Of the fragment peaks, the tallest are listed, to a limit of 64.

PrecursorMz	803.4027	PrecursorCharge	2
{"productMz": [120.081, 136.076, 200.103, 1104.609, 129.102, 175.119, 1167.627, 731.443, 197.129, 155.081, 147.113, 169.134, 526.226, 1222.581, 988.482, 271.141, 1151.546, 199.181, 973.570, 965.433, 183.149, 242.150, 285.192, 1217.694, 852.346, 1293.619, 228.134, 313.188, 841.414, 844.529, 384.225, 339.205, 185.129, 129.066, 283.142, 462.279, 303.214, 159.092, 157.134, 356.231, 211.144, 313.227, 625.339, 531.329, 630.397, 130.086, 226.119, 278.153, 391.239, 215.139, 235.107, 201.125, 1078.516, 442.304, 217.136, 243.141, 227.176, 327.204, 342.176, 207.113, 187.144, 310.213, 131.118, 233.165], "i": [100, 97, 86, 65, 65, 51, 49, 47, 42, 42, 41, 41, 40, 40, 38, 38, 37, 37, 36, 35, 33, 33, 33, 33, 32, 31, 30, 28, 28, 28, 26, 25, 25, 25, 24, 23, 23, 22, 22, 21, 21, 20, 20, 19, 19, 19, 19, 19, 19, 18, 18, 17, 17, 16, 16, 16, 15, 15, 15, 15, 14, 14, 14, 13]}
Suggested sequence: AGALAAYFSEYALMK (almost certain, 99%)
Molecular formula: C75H112N16O21S; Calculated mass: 1604.7909 Da; Precursor error: -0.0 ppm; Cleavages seen: 12 of 14; Observed mass: 1604.791 Da
Ions assigned: 147.113 [y1], 278.153 [y2], 391.239 [y3], 462.279 [y4], 625.339 [y5], 841.414 [y7], 988.482 [y8], 1151.546 [y9], 1222.581 [y10], 1293.619 [y11], 129.066 [b2], 200.103 [b3], 313.188 [b4], 384.225 [b5], 129.102 [y1-18], 130.086 [y1-17], 285.192 [a4], 356.231 [a5], 242.150 [int. GAL], 327.204 [int. ALAA], 120.081 [imm F], 136.076 [imm Y]

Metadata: Digest: trypsin. Tandem mass spectra were obtained on Q Exactive HF by means of HCD fragmentation.